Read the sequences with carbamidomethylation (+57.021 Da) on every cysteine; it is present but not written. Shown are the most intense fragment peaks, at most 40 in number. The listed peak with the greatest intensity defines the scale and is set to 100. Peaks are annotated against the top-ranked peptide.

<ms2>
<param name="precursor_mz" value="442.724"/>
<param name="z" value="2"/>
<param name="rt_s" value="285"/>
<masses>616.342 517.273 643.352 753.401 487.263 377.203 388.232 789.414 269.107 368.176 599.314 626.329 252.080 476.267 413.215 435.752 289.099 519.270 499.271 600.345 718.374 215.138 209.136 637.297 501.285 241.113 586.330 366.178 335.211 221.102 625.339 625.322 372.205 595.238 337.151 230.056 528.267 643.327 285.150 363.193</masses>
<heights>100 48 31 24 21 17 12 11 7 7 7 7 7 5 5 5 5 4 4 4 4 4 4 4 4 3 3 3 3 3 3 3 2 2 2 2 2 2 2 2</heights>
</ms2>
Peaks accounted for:
mz,ion
388.232,y3 +NVR
517.273,y4 +E
616.342,y5 +V
753.401,y6 +H
377.203,y6^2+
269.107,b2 +MH
368.176,b3 +V
599.314,y5-NH3
241.113,a2
366.178,internal-HVE
Rank 1: MHVENVR
Probability: 0.98
Modifications: none | Chemical formula: C36H61N13O11S | Monoisotopic mass: 883.4334 Da | Matched intensity: 59% | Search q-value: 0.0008 | Measured neutral mass: 883.433 Da

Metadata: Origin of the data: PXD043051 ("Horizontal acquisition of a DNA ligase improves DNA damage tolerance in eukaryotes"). Source organism: Adineta vaga. The sample: material: whole animal soluble protein extract. The digestion used trypsin. Run on timsTOF Pro.